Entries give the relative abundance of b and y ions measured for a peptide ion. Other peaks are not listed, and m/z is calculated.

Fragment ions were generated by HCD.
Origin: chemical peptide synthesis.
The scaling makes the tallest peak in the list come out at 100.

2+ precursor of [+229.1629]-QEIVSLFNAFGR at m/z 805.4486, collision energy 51
175.119 31 y1
232.140 10 y2
358.229 53 b1
379.209 6 y3
450.246 7 y4
487.271 100 b2
564.289 3 y5
600.355 49 b3
699.424 26 b4
711.357 2 y6
786.456 23 b5
824.441 2 y7
899.540 3 b6
911.473 2 y8
1010.542 1 y9

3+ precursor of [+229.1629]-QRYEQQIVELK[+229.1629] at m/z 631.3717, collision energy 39
257.669 9 b2(2+)
339.200 3 b3(2+)
358.229 7 b1
376.276 60 y1
403.722 25 b4(2+)
467.751 23 b5(2+)
489.360 56 y2
514.330 4 b2
531.780 100 b6(2+)
588.322 39 b7(2+)
618.402 58 y3
637.856 22 b8(2+)
702.378 27 b9(2+)
717.471 55 y4
758.920 3 b10(2+)
767.943 3 y10(2+)
806.436 10 b4
830.555 12 y5
934.494 10 b5
1062.553 11 b6
1175.637 4 b7
1403.748 3 b9

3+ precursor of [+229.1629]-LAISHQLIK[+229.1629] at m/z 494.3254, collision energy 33
245.184 4 y2(2+)
343.254 6 b1
365.755 2 y4(2+)
376.237 27 b5(2+)
376.276 61 y1
414.291 17 b2
434.284 8 y5(2+)
440.266 100 b6(2+)
477.800 1 y6(2+)
489.360 60 y2
496.808 16 b7(2+)
527.375 18 b3
553.350 1 b8(2+)
602.444 43 y3
614.407 38 b4
730.502 12 y4
751.466 12 b5

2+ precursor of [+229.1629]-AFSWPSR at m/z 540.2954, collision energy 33
175.119 100 y1
262.151 3 y2
301.207 41 b1
359.204 23 y3
448.276 23 b2
535.308 75 b3
545.283 14 y4
632.315 16 y5
721.387 96 b4
779.383 36 y6
818.440 3 b5
905.472 36 b6

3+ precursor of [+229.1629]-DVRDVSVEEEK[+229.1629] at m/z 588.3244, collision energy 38
253.163 1 y2(2+)
300.687 11 b3(2+)
345.197 80 b1
358.200 74 b4(2+)
376.276 55 y1
407.735 7 b5(2+)
444.266 7 b2
451.251 25 b6(2+)
500.785 13 b7(2+)
505.318 43 y2
565.306 42 b8(2+)
600.367 2 b3
629.827 23 b9(2+)
634.361 49 y3
694.349 17 b10(2+)
709.888 100 y10(2+)
715.394 6 b4
763.404 40 y4
814.462 1 b5
862.472 12 y5
901.494 3 b6
949.504 11 y6
1000.562 2 b7
1048.572 8 y7
1129.605 3 b8
1163.599 3 y8
1258.648 3 b9
1387.690 2 b10

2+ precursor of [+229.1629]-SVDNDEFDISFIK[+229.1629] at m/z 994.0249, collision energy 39
317.202 52 b1
376.276 100 y1
416.271 25 b2
489.360 37 y2
531.298 84 b3
636.428 29 y3
645.341 11 b4
723.460 40 y4
760.367 58 b5
836.544 36 y5
889.410 28 b6
951.571 9 y6
1036.479 10 b7
1098.640 7 y7
1151.505 66 b8
1227.682 10 y8
1264.589 12 b9
1342.709 2 y9
1351.621 10 b10
1456.752 6 y10
1498.690 4 b11
1571.779 2 y11
1611.774 3 b12

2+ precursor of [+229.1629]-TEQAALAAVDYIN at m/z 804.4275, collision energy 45
133.061 7 y1
246.145 3 y2
331.218 5 b1
460.260 16 b2
588.319 33 b3
659.356 55 b4
730.393 100 b5
843.477 27 b6
914.514 15 b7
985.552 6 b8
1199.647 1 b10

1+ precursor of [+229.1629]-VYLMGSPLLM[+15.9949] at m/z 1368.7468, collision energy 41
166.053 7 y1
279.137 7 y2
329.239 83 b1
489.274 2 y4
492.302 100 b2
605.386 50 b3
736.427 20 b4
793.448 22 b5
880.480 13 b6
1090.617 2 b8

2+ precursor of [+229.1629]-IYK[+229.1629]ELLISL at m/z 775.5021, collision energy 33
219.134 4 y2
332.218 1 y3
343.254 8 b1
496.813 15 b4(2+)
506.318 2 b2
553.355 38 b5(2+)
609.897 100 b6(2+)
666.439 88 b7(2+)
709.955 31 b8(2+)
992.618 2 b4
1044.687 1 y7
1105.702 2 b5
1207.750 4 y8
1218.786 3 b6

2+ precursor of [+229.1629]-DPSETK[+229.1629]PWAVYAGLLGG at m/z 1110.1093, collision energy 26
246.145 2 y3
345.197 29 b1
487.287 2 y6
650.351 5 y7
658.325 4 b4
700.385 3 b8(2+)
735.903 9 b9(2+)
749.419 2 y8
759.372 2 b5
785.438 24 b10(2+)
820.456 1 y9
866.969 25 b11(2+)
902.488 38 b12(2+)
930.998 31 b13(2+)
938.014 2 y16(2+)
987.540 96 b14(2+)
1044.083 100 b15(2+)
1072.593 32 b16(2+)
1103.588 8 y11
1116.630 10 b6
1399.762 2 b8
1470.799 2 b9
1561.894 1 y13
1569.868 2 b10
1875.021 2 y16

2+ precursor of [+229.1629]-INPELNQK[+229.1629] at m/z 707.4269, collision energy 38
343.254 82 b1
376.276 82 y1
457.297 100 b2
479.282 9 y6(2+)
504.334 34 y2
618.377 46 y3
683.393 34 b4
731.461 46 y4
796.477 20 b5
860.504 11 y5
910.520 13 b6
957.557 85 y6
1038.578 11 b7
1071.600 58 y7

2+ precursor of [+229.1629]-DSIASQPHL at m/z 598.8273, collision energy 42
132.102 2 y1
269.161 75 y2
345.197 25 b1
366.214 36 y3
426.732 2 y8(2+)
432.229 52 b2
533.280 2 b8(2+)
545.313 96 b3
616.350 100 b4
703.382 66 b5
831.441 47 b6
852.457 3 y8

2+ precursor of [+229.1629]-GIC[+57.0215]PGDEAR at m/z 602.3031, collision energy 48
175.119 100 y1
246.156 97 y2
274.127 4 y5(2+)
287.192 69 b1
375.199 75 y3
400.276 58 b2
490.226 3 y4
547.247 3 y5
560.306 60 b3
644.300 20 y6
714.381 5 b5
804.331 6 y7
829.408 25 b6
917.415 2 y8
958.450 4 b7